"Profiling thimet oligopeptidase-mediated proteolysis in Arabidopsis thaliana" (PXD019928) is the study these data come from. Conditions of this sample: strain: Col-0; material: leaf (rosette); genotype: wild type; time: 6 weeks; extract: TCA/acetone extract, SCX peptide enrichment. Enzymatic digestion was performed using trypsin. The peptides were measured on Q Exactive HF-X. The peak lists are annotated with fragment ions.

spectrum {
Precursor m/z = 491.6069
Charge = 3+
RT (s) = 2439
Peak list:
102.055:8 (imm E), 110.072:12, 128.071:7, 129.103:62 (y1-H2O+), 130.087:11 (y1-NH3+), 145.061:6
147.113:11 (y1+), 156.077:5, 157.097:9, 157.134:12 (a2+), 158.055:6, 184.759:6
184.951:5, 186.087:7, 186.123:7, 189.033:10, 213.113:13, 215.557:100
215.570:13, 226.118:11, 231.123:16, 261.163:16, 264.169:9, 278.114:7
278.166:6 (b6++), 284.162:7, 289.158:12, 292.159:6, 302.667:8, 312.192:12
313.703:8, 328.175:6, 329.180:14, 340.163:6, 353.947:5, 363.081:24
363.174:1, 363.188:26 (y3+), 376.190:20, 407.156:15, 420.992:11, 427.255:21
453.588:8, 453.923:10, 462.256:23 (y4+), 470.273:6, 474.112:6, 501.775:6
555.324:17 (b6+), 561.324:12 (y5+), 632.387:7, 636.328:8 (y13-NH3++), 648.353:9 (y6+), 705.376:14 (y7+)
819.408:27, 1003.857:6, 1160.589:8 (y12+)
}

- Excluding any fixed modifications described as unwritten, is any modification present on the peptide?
  No, none.

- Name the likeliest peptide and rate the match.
  IAKNAGVNGSVVSEK
Confidence in the match: 99%

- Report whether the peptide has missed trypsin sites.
  Yes, 1: after K3.

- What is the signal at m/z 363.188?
  The peak at m/z 363.188 is the ion y3+, which here means the last 3 residues (SEK), charge 1+.

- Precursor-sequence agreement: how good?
  Calc. m/z 491.6071, error -0.4 ppm.